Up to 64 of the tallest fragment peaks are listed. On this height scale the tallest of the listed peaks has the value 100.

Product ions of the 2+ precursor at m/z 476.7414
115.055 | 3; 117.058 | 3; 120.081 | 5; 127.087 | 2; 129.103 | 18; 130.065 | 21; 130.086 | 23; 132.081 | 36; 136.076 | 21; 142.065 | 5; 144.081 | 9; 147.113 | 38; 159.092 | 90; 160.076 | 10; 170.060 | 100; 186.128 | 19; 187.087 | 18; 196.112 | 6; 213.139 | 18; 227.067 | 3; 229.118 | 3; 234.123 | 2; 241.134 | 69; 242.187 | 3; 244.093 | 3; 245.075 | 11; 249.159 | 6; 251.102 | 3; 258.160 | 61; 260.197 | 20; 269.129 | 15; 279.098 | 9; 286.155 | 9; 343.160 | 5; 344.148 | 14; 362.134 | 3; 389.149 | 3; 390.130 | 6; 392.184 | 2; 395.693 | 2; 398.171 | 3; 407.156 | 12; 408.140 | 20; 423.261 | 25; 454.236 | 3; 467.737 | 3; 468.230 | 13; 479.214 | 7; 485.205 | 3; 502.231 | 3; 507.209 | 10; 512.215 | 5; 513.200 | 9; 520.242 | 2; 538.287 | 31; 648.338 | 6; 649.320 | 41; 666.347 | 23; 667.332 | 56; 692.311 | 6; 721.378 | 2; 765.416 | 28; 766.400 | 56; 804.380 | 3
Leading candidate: WVQ[Deamidated]DYIK
ID confidence: 95%
Modifications: deamidation on Q3
Elemental formula: C46H65N9O13
Monoisotopic mass: 951.4702 Da
Share of listed intensity explained: 56%
Bond coverage: 6 of 6
From protein: C-C motif chemokine 14 (CCL14, Q16627)
Residues: 82-88
Organism: Homo sapiens
Observed mass: 951.468 Da
Stretches of unproven order: none
Fragment assignments: 147.113 [y1 +K]; 260.197 [y2 +I]; 423.261 [y3 +Y]; 538.287 [y4 +D]; 667.332 [y5 +Q[Deamidated]]; 766.400 [y6 +V]; 286.155 [b2 +WV]; 129.103 [y1-H2O]; 130.086 [y1-NH3]; 242.187 [y2-H2O]; 649.320 [y5-H2O]; 398.171 [b3-NH3]; 512.215 [b4-H2O]; 513.200 [b4-NH3]; 258.160 [a2]; 467.737 [parent-H2O²⁺]; 468.230 [parent-NH3²⁺]; 229.118 [VQ[Deamidated] internal]; 245.075 [Q[Deamidated]D internal]; 251.102 [DY-CO internal]; 279.098 [DY internal]; 344.148 [VQ[Deamidated]D internal]; 392.184 [DYI internal]; 408.140 [Q[Deamidated]DY internal]; 507.209 [VQ[Deamidated]DY internal]; 136.076 [immonium Y]; 159.092 [immonium W]

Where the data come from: The sample originates from Homo sapiens. For digestion, trypsin was used. Fragmentation: HCD.